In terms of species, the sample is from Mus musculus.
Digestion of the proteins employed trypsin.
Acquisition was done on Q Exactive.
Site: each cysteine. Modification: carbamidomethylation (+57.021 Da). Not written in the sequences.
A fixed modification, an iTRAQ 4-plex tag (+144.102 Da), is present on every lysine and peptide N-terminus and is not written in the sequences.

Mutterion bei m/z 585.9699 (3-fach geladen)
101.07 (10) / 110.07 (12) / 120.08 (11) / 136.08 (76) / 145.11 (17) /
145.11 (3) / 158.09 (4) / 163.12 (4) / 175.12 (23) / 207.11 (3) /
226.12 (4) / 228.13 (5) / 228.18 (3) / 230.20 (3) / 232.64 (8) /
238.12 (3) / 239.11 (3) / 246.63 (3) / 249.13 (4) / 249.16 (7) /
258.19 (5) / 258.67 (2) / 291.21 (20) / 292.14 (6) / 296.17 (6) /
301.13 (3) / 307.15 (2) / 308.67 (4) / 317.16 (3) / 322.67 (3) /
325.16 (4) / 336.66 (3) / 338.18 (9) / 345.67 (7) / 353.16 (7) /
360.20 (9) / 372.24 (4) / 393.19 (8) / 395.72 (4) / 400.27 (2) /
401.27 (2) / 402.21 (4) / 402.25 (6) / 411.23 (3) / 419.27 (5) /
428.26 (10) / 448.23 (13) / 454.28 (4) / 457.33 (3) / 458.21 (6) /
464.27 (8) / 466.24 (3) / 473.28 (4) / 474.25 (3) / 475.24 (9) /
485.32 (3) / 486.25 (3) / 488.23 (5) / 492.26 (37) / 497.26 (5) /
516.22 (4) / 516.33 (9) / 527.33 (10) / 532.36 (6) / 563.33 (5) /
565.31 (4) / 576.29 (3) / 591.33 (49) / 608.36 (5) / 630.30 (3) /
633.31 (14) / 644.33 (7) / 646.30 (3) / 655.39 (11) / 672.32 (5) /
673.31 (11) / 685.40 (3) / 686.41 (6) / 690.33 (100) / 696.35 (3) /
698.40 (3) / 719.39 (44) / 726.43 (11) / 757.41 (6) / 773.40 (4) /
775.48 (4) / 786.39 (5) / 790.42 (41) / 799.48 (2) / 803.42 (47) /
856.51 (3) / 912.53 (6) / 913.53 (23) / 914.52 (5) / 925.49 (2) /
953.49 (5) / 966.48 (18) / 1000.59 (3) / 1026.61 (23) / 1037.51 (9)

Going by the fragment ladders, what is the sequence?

Given a precursor m/z of 585.9699 and a charge of 3+, the neutral mass equals 1754.888 Da.

y ladder, read from the C-terminal end, beginning with water plus a proton (19.018):
y1 175.12: +156.10 = R
y2 338.18: +163.06 = Y
y3 475.24: +137.06 = H
y4 576.29: +101.05 = T
y5 633.31: +57.02 = G
y6 690.33: +57.02 = G
y7 803.42: +113.09 = L/I
y8 966.48: +163.06 = Y
y9 1037.51: +71.03 = A
Step from the last y ion to MH+: 718.39 = an unread stretch

From a start of one proton (1.007), the b ions read from the N-terminal end:
b1 292.14: +291.13 = M(+15.99) with the terminal +144.10
b2 393.19: +101.05 = T
b3 492.26: +99.07 = V
b4 591.33: +99.07 = V
b5 719.39: +128.06 = Q
b6 790.42: +71.03 = A
b7 953.49: +163.07 = Y

The spectrum matches M(ox)TVVQAYIGGTHYR, whose calculated mass is 1754.890 Da. The mass differences alone cannot distinguish L from I.

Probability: 99%
Assignments:
* 175.12 = y1
* 338.18 = y2
* 475.24 = y3
* 238.12 = y3^2+
* 576.29 = y4
* 633.31 = y5
* 317.16 = y5^2+
* 690.33 = y6
* 345.67 = y6^2+
* 803.42 = y7
* 402.21 = y7^2+
* 966.48 = y8
* 1037.51 = y9
* 292.14 = b1
* 393.19 = b2
* 492.26 = b3
* 591.33 = b4
* 719.39 = b5
* 790.42 = b6
* 953.49 = b7
* 158.09 = y1-NH3
* 458.21 = y3-NH3
* 672.32 = y6-H2O
* 673.31 = y6-NH3
* 336.66 = y6-H2O^2+
* 786.39 = y7-NH3
* 428.26 = b3-CH4SO
* 474.25 = b3-H2O
* 527.33 = b4-CH4SO
* 655.39 = b5-CH4SO
* 726.43 = b6-CH4SO
* 773.40 = b6-NH3
* 464.27 = a3
* 563.33 = a4
* 925.49 = a7
* 228.13 = VQ internal
* 239.11 = TH internal
* 301.13 = HY internal
* 353.16 = GGTH internal
* 101.07 = Imm-Q
* 110.07 = Imm-H
* 136.08 = Imm-Y
* 145.11 = tag ion